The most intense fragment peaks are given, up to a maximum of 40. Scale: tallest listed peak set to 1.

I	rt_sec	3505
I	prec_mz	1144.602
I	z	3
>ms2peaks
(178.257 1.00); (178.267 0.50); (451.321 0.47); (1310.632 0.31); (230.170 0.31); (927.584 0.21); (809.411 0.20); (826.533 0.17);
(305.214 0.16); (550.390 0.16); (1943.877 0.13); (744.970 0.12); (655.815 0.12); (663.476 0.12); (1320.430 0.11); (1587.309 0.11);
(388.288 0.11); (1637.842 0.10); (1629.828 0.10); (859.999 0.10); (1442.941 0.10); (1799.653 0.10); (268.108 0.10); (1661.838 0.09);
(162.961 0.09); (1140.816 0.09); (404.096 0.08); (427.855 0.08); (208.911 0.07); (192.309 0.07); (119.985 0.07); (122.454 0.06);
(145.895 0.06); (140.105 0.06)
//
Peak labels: 451.321 (y1 +K(tmtpro)), 550.390 (y2 +V), 663.476 (y3 +L), 826.533 (y4 +Y), 927.584 (y5 +T), 744.970 (y7 2+ +EK(tmtpro)), 809.411 (b4), 1310.632 (b8), 655.815 (b8 2+), 1943.877 (b13), 305.214 (cleaved tag)
Sequence: (tmtpro)-FQNDRTEDEQFNDEK(tmtpro)TYLVK(tmtpro) (highly likely)
Modified residues: a TMTpro tag on the N-terminus, a TMTpro tag on K15 and a TMTpro tag on K20; Chemical formula: C133[13C]21H238N32[15N]6O49; Theoretical neutral mass: 3430.7826 Da; Intensity explained: 38%; Backbone bonds with an ion: 8 of 19; Source protein: Calcium-binding protein 39 (Cab39, Q06138); Protein positions: 309-328; Residues whose order the peaks leave open: F1-D4, R5-D8, E9-D13, E14-K15

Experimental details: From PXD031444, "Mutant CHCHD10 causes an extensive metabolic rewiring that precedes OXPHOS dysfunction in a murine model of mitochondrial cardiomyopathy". Source species: Mus musculus. Sample details: material: heart. Cleaved with trypsin. Setup: Orbitrap Fusion Lumos, HCD.